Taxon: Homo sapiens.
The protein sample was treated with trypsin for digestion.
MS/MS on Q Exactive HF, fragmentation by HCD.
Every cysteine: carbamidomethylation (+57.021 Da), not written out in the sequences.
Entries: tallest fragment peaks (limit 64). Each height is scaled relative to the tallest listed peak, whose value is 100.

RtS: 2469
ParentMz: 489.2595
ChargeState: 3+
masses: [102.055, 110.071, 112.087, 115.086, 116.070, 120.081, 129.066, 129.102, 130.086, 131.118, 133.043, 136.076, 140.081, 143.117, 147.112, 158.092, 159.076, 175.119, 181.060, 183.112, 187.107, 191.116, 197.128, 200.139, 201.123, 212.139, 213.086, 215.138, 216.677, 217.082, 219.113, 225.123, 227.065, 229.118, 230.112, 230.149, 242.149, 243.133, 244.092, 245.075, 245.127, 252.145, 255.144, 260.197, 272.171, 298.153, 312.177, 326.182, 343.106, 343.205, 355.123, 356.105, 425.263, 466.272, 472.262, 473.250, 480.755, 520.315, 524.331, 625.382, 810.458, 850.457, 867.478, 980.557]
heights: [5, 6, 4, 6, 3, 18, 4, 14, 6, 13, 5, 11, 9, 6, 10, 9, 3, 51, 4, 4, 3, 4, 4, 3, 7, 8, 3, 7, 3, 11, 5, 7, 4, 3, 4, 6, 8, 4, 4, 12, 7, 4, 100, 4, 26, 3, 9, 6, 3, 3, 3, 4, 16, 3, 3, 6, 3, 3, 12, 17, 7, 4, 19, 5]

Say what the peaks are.
175.12 is y1 +R, 312.18 is y2 +H, 425.26 is y3 +L, 524.33 is y4 +V, 625.38 is y5 +T, 810.46 is y7 +GQ, 867.48 is y8 +G, 980.56 is y9 +L, 242.15 is b2 +LQ, 158.09 is y1-NH3, 850.46 is y8-NH3, 225.12 is b2-NH3, 102.06 is E immonium, 110.07 is H immonium, 112.09 is R-NH3 immonium

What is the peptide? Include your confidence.
LQDELGGQTVLHR (90%)

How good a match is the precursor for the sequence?
Error -8.1 ppm vs. calculated m/z 489.2634.

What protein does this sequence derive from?
Villin-like protein (VILL, O15195), residues 83 to 95.